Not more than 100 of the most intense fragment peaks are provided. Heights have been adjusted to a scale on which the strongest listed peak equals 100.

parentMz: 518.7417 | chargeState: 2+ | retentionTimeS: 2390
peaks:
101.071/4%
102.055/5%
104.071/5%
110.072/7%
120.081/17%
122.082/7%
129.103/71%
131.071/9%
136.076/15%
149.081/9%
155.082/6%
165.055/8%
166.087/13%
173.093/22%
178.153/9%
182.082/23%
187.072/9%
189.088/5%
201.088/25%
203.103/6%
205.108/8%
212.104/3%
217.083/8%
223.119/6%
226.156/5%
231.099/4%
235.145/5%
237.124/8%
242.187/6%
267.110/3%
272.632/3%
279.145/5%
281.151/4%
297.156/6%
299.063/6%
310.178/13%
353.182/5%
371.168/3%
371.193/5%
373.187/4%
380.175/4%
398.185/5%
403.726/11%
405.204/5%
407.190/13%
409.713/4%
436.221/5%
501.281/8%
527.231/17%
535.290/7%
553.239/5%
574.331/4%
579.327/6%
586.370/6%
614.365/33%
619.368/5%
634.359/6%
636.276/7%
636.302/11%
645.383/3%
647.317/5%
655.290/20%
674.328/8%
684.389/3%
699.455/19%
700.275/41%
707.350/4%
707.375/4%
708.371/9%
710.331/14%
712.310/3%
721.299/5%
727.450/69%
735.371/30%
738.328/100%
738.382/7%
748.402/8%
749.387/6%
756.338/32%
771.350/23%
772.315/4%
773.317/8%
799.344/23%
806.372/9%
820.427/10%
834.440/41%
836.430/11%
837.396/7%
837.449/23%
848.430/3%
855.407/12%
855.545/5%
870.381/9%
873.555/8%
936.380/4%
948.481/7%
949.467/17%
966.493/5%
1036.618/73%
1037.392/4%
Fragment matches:
m/z 182.082: y1 +Y
m/z 281.151: y2 +V
m/z 267.110: b2 +HE
m/z 527.231: b4 +LM[+15.9949]
m/z 655.290: b5 +Q
m/z 756.338: b6 +T
m/z 855.407: b7 +V
m/z 738.328: b6-H2O
m/z 837.396: b7-H2O
m/z 101.071: imm Q
m/z 102.055: imm E
m/z 110.072: imm H
m/z 136.076: imm Y
Best match: HELM[+15.9949]QTVY
Certainty: 99%
Monoisotopic mass: 1035.4695 Da | Mass error: -0.7 ppm | Intensity explained: 20% | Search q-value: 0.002 | Protein match: TBC1 domain family member 30 (TBC1D30, Q9Y2I9) | Neutral mass: 1035.469 Da

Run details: The sample was obtained from Homo sapiens. Enzyme field: none; sample not digested. Measured on Orbitrap Fusion Lumos.